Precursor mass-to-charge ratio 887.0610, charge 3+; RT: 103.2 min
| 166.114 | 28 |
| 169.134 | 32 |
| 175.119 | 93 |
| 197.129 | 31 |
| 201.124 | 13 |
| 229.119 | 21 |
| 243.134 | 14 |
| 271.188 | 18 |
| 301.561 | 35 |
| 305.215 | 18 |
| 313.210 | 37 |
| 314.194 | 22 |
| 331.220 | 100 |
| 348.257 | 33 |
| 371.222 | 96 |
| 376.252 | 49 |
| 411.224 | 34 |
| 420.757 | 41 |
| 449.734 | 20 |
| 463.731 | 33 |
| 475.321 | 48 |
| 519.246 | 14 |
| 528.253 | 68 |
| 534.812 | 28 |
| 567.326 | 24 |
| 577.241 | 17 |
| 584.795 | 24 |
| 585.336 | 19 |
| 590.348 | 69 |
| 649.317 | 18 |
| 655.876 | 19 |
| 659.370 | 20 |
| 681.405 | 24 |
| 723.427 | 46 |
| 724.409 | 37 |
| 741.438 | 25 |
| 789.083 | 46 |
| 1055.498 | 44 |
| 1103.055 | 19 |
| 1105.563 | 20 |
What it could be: {"(tmtpro)-AVDS(ph)S(ph)S(ph)EEIEVEVPVVDRR": "98%"}
Mods: a TMTpro tag on the N-terminus, phosphorylation on S4, phosphorylation on S5 and phosphorylation on S6; Formula: C96[13C]7H175N26[15N]2O47P3; Theoretical neutral mass: 2658.1553 Da; Explained intensity: 70%; Backbone bonds with an ion: 9 of 18; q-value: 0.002; Organism: Mus musculus; Measured neutral mass: 2658.161 Da; Residues whose order the peaks leave open: S4-E8, I9-E10, V11-E12, P14-D17
Peaks accounted for: y2(2+) at 166.114; int VP-28 at 169.134; y1 at 175.119; int VP at 197.129; int EV-28 at 201.124; int EV at 229.119; int EI at 243.134; tag ion at 305.215; y2-18 at 313.210; y2-17 at 314.194; y2 at 331.220; a1 at 348.257; y6(2+) at 371.222; b1 at 376.252; int PVVD at 411.224; y7(2+) at 420.757; b2 at 475.321; y9(2+) at 534.812; int PVVDR at 567.326; b3 at 590.348; y11(2+) at 655.876; b4-98 at 659.370; y6-18 at 723.427; y6-17 at 724.409; y6 at 741.438

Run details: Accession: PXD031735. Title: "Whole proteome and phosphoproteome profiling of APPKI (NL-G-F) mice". The sample originates from Mus musculus. Conditions of this sample: material: brain. The protease used was trypsin. Which instrument and fragmentation? Q Exactive HF and HCD.